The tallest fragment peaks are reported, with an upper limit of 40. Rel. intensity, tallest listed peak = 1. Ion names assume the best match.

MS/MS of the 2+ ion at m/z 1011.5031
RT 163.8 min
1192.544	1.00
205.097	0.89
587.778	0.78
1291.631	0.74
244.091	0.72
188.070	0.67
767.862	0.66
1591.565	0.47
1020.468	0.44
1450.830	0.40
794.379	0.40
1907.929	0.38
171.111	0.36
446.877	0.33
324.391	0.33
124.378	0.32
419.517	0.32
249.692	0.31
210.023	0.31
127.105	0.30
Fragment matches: 205.097: y1+ +W, 1907.929: y18+, 794.379: b8+, 1020.468: b10+ +PE, 1192.544: b12+ +TA, 1291.631: b13+ +V, 767.862: b15++ +NE, 587.778: b12-H2O++, 244.091: internal NE
Assignment: NIIHGSDGPETAVNEIGLW (0.90)
Modifications: none
Elemental formula: C89H136N24O30
Monoisotopic mass: 2020.9854 Da
Intensity explained: 59%
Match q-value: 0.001
Peptide ends: one end was not made by the enzyme
Residues whose order the peaks leave open: I2-G8, P9-E10, T11-A12, N14-E15, I16-L18

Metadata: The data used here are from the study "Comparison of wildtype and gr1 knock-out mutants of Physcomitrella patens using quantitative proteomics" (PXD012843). The sample under study is from Physcomitrium patens. Recorded for this sample: material: protonema; treatment: low light; mixed genotypes: wild type background (plastid roGFP2 sensor line) and gr1 knockout. The peptides come from proteins digested with trypsin. Acquisition: HCD on Q Exactive.